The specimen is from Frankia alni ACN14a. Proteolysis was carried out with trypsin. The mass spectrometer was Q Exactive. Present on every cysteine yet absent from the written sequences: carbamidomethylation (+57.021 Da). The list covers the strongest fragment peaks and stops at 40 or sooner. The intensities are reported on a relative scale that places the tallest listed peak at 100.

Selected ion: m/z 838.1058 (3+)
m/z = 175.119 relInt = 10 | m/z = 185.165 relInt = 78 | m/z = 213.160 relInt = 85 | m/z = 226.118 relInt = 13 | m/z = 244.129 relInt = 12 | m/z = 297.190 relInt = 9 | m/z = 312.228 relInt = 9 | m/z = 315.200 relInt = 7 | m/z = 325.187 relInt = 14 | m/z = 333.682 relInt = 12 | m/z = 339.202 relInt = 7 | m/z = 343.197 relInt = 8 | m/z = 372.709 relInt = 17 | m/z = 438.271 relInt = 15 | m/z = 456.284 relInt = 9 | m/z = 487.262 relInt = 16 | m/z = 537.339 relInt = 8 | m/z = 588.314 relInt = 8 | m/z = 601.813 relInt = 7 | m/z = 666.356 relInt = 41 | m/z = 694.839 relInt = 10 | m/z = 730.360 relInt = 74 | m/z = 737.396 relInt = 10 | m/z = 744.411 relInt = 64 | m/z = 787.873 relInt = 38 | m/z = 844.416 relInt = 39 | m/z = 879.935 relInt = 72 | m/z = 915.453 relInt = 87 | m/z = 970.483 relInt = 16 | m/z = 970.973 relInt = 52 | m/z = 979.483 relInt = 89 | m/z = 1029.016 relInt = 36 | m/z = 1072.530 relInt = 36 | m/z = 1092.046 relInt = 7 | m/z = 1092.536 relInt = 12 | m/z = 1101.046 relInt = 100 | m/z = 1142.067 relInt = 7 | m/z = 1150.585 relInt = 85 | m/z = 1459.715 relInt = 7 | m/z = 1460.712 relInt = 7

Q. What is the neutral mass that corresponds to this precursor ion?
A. Using (m/z − 1.00728) × 3, the mass is 2511.296 Da.

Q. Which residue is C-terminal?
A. Arginine (R).

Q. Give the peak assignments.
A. 175.119 = y1 +R | 487.262 = y5 | 744.411 = y7 +TR | 372.709 = y7++ | 601.813 = y11++ | 694.839 = y13++ +GE | 1459.715 = y14 +A | 730.360 = y14++ | 787.873 = y15++ +D | 844.416 = y16++ +I | 879.935 = y17++ +A | 915.453 = y18++ +A | 979.483 = y19++ +Q | 1029.016 = y20++ +V | 1072.530 = y21++ +S | 1101.046 = y22++ +G | 1150.585 = y23++ +V | 213.160 = b2 +LV | 312.228 = b3 +V | 456.284 = b5 +GS | 970.973 = y19-NH3++ | 1092.046 = y22-H2O++ | 1092.536 = y22-NH3++ | 1142.067 = y23-NH3++ | 438.271 = b5-H2O | 537.339 = b6-H2O | 185.165 = a2 | 226.118 = internal-PGA | 244.129 = internal-VGS | 343.197 = internal-VVGS | 1460.712 = y14 13C

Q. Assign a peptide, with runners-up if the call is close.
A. LVVGSVQAAIDAGELTEDTRPGASR
Confidence: 0.99